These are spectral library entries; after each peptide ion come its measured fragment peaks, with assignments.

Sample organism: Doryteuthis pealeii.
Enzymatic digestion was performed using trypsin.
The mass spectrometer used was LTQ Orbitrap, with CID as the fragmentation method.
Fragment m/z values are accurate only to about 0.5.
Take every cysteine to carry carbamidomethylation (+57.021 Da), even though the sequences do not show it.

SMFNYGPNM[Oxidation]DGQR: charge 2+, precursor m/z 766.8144
262.19(2.0%)
303.20(1.5%) y2
360.27(6.3%) y3
445.83(1.8%)
462.27(1.3%)
463.24(1.6%)
475.27(5.9%) y4
480.17(3.9%) b4
527.36(3.2%) y9^2+
563.22(1.3%)
567.23(1.3%)
584.35(11.5%) y10^2+
598.23(4.2%)
608.28(3.8%)
615.26(2.8%) a5
622.34(3.8%) y5
625.32(10.1%) b5-H2O
626.18(13.3%) b5-NH3
627.18(1.3%) b5-NH3 iso1
638.35(1.3%)
643.25(25.5%) b5
644.29(1.6%) b5 iso1
649.21(5.2%)
655.22(1.5%)
657.91(40.6%) y11^2+
665.30(2.4%)
682.16(2.0%) b6-H2O
683.24(9.6%) b6-NH3
699.70(1.3%)
700.41(3.3%) b6
702.32(4.1%)
703.37(1.4%)
719.81(1.5%)
726.36(1.7%)
728.74(2.5%)
731.45(1.4%)
732.50(1.5%)
734.89(6.6%)
740.69(4.1%)
748.61(6.5%)
749.66(21.7%)
757.78(30.2%) precursor-H2O^2+
758.44(63.1%)
760.47(1.3%)
826.50(1.3%)
833.37(30.8%) y7
834.44(3.6%) y7 iso1
872.36(1.6%)
873.35(2.6%) y8-NH3
890.39(100.0%) y8
891.35(13.8%) y8 iso1
902.65(1.2%)
911.36(1.5%) b8
1041.41(2.4%) b9-NH3
1053.40(23.7%) y9
1054.50(2.9%) y9 iso1
1058.62(1.2%)
1156.40(1.2%)
1167.37(7.6%) y10
1168.52(1.4%) y10 iso1
1173.34(7.2%) b10
1314.50(1.7%)
1341.20(3.3%)
1358.32(5.2%)
Probability correct: 98%